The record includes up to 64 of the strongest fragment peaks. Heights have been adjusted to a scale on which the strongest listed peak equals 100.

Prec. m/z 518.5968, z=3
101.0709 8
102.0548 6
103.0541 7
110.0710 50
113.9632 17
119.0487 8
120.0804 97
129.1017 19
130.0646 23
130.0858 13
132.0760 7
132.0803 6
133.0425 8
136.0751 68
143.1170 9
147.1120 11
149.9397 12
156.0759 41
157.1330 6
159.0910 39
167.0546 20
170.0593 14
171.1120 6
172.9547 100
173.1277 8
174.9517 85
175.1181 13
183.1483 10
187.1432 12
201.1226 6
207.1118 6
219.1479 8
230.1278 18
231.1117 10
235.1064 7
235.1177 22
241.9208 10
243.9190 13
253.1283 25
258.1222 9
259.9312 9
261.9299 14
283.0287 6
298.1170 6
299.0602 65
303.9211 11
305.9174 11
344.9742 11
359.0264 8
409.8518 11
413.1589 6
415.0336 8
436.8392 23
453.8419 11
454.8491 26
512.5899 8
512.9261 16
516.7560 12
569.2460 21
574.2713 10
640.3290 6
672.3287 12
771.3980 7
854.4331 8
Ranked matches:
1. KDEWLVTIGVC[Carbamidomethyl]PH (confidence 0.90)
Modifications: carbamidomethylation on C11 | Molecular formula: C70H108N18O20S | Mass error: -1.4 ppm | Matched intensity: 21% | Species: Brugia malayi | Measured neutral mass: 1552.769 Da
Fragment assignments:
  110.0710 H immonium
  156.0759 y1
  159.0910 W immonium
  253.1283 y2
  235.1177 y2-18
  569.2460 y5
  672.3287 b5
  854.4331 b7-18
  512.5899 precursor-18^3
  133.0425 C(cam) immonium
  771.3980 b6
  413.1589 y3
  102.0548 E immonium

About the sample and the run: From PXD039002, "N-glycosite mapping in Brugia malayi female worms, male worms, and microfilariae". The biological material was derived from Brugia malayi. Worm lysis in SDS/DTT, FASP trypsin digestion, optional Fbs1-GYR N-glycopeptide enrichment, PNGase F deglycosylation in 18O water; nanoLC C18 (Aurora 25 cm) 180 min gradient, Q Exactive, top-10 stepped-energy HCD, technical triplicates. Recorded for this sample: material: microfilariae; time: microfilariae; treatment: PNGase F deglycosylation in 18O water; extract: total tryptic peptides (no enrichment). Cleavage enzyme: trypsin. Acquisition details: instrument Q Exactive, fragmentation HCD.